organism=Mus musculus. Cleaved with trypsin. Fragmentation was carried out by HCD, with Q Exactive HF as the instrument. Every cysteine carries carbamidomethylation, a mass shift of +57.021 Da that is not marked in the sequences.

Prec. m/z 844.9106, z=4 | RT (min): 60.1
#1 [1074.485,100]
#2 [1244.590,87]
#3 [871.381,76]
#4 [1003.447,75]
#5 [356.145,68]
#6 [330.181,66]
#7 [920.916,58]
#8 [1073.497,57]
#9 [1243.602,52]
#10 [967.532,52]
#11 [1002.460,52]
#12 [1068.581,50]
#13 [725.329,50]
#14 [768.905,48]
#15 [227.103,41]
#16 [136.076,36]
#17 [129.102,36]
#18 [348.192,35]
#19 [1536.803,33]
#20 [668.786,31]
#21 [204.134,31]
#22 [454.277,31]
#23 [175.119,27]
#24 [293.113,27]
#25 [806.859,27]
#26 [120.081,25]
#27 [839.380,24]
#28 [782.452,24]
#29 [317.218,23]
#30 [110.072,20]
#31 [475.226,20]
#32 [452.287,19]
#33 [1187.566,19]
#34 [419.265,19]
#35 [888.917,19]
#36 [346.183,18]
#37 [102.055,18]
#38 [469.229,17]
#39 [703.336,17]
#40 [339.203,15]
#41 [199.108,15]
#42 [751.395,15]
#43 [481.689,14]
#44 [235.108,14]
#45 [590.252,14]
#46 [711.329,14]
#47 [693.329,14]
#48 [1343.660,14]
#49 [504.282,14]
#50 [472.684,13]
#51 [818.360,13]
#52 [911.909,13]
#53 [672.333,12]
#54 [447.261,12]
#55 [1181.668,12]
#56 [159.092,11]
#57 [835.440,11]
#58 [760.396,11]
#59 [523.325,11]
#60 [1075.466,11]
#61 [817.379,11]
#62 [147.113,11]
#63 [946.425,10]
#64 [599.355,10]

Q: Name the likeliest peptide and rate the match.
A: {"KM[Oxidation]GEDM[Oxidation]HTIGFGIYEVPEELTGQTNIHLGK": 0.99}

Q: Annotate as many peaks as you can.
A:
ion	m/z
imm. E	102.055
imm. H	110.072
imm. F	120.081
y1-H2O	129.102
imm. Y	136.076
y1	147.113
y2	204.134
y3	317.218
internal-PEE	356.145
y4	454.277
internal-PEEL	469.229
b8-H2O++	472.684
b8++	481.689
b12++	668.786
b13++	725.329
y14-NH3++	760.396
y14++	768.905
y7	782.452
b14++	806.859
b15++	871.381
b16-H2O++	911.909
b16++	920.916
y9	967.532
y10	1068.581
y11	1181.668
y14	1536.803

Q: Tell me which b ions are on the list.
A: b8, b12, b13, b14, b15 and b16.